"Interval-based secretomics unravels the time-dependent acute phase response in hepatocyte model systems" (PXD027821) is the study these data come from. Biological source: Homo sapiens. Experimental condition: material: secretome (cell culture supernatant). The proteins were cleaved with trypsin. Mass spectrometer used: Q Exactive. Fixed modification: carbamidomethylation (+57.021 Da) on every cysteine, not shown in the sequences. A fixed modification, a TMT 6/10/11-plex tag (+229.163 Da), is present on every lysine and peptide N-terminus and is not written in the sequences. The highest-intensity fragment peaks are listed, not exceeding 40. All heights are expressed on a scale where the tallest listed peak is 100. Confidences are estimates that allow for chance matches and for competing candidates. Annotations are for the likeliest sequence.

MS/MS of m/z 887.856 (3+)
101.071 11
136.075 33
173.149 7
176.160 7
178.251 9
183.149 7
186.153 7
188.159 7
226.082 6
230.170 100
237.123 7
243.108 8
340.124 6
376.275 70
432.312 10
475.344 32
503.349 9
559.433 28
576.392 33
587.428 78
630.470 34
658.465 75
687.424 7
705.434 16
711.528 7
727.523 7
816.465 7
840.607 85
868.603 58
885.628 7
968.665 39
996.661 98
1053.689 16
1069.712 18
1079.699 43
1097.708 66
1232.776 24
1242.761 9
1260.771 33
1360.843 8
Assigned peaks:
- 376.275: y(1)
- 475.344: y(2)
- 576.392: y(3)
- 705.434: y(4)
- 587.428: b(1)
- 658.465: b(2)
- 868.603: b(4)
- 996.661: b(5)
- 1097.708: b(6)
- 1260.771: b(7)
- 687.424: y(4)-H2O
- 816.465: y(5)-NH3
- 1079.699: b(6)-H2O
- 1242.761: b(7)-H2O
- 559.433: a(1)
- 630.470: a(2)
- 727.523: a(3)
- 840.607: a(4)
- 968.665: a(5)
- 1069.712: a(6)
- 1232.776: a(7)
- 243.108: internal NQ
- 101.071: Imm-Q
- 136.075: Imm-Y
- 230.170: intact tag
Best candidate: KAPIQTYVLGANNQETVK - confident
PTMs: only the fixed ones; From protein: CWF19-like protein 1 (CWF19L1, Q69YN2); Protein positions: 62-79; Protein's organism: Homo sapiens; Precursor neutral mass: 2660.546 Da; Residues whose order the peaks leave open: P3-I4, V8-Q14